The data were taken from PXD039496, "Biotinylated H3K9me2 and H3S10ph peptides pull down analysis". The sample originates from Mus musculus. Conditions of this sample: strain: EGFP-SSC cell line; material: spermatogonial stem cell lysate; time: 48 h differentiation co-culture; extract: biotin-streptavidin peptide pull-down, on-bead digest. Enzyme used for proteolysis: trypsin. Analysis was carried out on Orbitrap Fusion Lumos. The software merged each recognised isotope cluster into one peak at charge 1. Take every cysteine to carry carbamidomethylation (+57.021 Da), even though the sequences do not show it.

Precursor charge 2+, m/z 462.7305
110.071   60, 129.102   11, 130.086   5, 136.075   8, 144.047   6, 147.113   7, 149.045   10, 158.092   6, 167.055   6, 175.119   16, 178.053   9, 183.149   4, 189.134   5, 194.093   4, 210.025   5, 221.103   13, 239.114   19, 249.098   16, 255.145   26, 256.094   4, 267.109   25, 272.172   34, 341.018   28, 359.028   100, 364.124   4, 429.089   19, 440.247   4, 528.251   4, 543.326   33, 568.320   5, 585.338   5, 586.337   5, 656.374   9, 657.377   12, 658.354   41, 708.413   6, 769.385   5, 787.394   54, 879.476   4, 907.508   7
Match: HEDSAIPR [99%]
Modifications: none; Error: +0.4 ppm; Explained intensity: 53%; Bond coverage: 5 of 7; Stretches of unproven order: S4-I6
Fragment matches:
| m/z | ion |
|---|---|
| 110.07 | H immonium |
| 787.39 | y7 |
| 658.35 | y6 |
| 272.17 | y2 |
| 543.33 | y5 |
| 255.15 | y2-NH3 |
| 267.11 | b2 |
| 239.11 | a2 |
| 175.12 | y1 |
| 249.10 | b2-H2O |
| 158.09 | y1-NH3 |
| 769.39 | y7-H2O |
| 364.12 | b3-H2O |